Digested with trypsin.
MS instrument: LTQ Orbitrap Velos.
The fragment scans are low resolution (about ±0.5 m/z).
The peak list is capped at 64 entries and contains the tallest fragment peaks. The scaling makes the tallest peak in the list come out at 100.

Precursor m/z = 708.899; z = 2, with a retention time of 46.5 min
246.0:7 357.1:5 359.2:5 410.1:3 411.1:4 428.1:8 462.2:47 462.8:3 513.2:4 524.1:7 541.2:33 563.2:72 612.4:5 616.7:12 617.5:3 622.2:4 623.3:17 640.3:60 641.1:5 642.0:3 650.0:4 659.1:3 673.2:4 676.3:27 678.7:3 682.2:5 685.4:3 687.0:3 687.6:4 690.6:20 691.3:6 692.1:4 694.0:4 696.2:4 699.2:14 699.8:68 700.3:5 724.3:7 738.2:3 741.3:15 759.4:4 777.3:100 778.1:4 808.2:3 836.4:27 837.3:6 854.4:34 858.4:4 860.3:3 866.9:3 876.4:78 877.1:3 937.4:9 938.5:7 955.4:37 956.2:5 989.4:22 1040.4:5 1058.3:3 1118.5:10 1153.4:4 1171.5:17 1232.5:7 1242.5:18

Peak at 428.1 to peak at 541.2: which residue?
A residue mass of 113.1, that of leucine or isoleucine (L/I), matches the observed gap of 113.1.

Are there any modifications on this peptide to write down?
Nope.

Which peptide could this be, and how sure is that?
ALNELVTLTCLAR - almost certain

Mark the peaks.
246.0 y2; 359.2 y3; 410.1 b4-H2O; 411.1 b4-NH3; 428.1 b4; 462.2 y4; 513.2 a5; 524.1 b5-NH3; 541.2 b5; 563.2 y5; 616.7 y11 2+; 622.2 b6-H2O; 623.3 b6-NH3; 640.3 b6; 641.1 b6 isotope; 673.2 y12 2+; 676.3 y6; 699.8 precursor-H2O 2+; 724.3 b7-NH3; 741.3 b7; 759.4 y7-H2O; 777.3 y7; 836.4 b8-H2O; 837.3 b8-H2O isotope; 854.4 b8; 858.4 y8-H2O; 876.4 y8; 937.4 b9-H2O; 955.4 b9; 956.2 b9 isotope; 989.4 y9; 1040.4 b10-H2O; 1058.3 b10; 1118.5 y10; 1153.4 b11-H2O; 1171.5 b11; 1232.5 y11; 1242.5 b12